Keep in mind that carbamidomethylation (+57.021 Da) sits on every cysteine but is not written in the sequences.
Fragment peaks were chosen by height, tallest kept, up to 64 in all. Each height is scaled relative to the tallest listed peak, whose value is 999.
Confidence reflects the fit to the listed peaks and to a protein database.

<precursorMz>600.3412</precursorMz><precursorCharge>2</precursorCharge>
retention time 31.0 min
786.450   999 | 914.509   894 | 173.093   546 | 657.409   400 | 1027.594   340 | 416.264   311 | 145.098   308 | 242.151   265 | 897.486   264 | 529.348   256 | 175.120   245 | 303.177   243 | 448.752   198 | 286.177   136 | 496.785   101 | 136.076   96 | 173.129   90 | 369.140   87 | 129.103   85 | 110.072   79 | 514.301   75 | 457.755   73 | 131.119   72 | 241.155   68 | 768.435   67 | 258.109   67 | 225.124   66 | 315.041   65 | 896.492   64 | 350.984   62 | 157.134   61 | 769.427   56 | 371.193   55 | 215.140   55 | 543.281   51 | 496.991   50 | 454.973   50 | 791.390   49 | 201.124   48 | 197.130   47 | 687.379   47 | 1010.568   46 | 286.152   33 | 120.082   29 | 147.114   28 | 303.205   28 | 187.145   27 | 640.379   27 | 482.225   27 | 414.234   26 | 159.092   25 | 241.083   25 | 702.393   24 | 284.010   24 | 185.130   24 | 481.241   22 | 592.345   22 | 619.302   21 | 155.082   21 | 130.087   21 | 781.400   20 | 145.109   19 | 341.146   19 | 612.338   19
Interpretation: TALQEQLLQR [99%]
Monoisotopic mass: 1198.6670 Da; Mass error: +0.7 ppm; Cleavages seen: 8 of 9
Marked peaks: y(6) at 786.450, y(7) at 914.509, b(2) at 173.093, y(5) at 657.409, y(8) at 1027.594, y(3) at 416.264, a(2) at 145.098, int. LQ at 242.151, y(7)-NH3 at 897.486, y(4) at 529.348, y(1) at 175.120, y(2) at 303.177, y(7)-H2O++ at 448.752, b(3) at 286.177, y(8)++ at 514.301, y(7)++ at 457.755, y(6)-H2O at 768.435, int. QE at 258.109, y(7)-H2O at 896.492, int. AL-CO at 157.134, y(6)-NH3 at 769.427, int. LQE at 371.193, b(5) at 543.281, y(8)-NH3 at 1010.568, y(2)-NH3 at 286.152, y(5)-NH3 at 640.379, b(4) at 414.234, int. AL at 185.130, b(2)-H2O at 155.082

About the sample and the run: Organism: Homo sapiens. Digestion was done with trypsin. The fragments were produced by HCD.